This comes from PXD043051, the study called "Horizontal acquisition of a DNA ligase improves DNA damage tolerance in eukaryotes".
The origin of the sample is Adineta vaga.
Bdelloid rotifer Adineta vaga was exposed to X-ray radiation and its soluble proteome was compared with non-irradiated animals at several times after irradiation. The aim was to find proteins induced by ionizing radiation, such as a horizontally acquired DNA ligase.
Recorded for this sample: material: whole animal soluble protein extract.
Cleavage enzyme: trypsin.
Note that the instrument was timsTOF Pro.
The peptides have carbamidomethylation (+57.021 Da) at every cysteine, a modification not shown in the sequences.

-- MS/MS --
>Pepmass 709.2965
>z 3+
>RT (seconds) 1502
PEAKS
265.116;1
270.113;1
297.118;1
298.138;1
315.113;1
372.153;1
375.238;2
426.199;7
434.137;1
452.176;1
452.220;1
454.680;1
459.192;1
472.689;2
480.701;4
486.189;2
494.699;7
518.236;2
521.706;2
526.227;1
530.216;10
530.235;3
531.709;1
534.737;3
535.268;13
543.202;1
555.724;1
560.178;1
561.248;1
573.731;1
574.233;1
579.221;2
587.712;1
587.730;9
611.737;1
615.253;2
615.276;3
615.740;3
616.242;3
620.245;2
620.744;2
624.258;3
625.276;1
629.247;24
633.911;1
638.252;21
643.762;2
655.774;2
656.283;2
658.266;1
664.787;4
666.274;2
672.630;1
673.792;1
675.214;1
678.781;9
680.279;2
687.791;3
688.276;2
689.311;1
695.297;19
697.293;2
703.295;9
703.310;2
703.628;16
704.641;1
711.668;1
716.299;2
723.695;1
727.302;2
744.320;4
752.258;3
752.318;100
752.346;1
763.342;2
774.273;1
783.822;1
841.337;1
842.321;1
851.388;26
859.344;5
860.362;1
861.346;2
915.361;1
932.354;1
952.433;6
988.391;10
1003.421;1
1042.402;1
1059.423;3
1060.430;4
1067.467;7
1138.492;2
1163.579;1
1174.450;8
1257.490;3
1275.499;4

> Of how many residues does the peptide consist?
Length: 19 residues.

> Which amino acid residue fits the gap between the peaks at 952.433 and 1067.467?
A gap of 115.034 fits aspartate (D), residue mass 115.027.

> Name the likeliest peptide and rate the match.
AGNEKDEDEADTVGCCSLR, probability 99%

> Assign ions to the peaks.
375.238 y3; 535.268 y4; 695.297 y5; 752.318 y6; 851.388 y7; 426.199 y7²⁺; 952.433 y8; 1067.467 y9; 1138.492 y10; 372.153 b4; 615.276 b6; 744.320 b7; 859.344 b8; 988.391 b9; 494.699 b9²⁺; 1059.423 b10; 530.216 b10²⁺; 1174.450 b11; 587.730 b11²⁺; 1275.499 b12; 638.252 b12²⁺; 687.791 b13²⁺; 716.299 b14²⁺; 518.236 y4-NH3; 561.248 y10-NH3²⁺; 625.276 y11-H2O²⁺; 727.302 b7-NH3; 841.337 b8-H2O; 842.321 b8-NH3; 486.189 b9-NH3²⁺; 1042.402 b10-NH3; 521.706 b10-NH3²⁺; 579.221 b11-NH3²⁺; 1257.490 b12-H2O; 629.247 b12-H2O²⁺; 678.781 b13-H2O²⁺; 703.295 prec-H2O³⁺; 703.628 prec-NH3³⁺; 1060.430 b10 M+1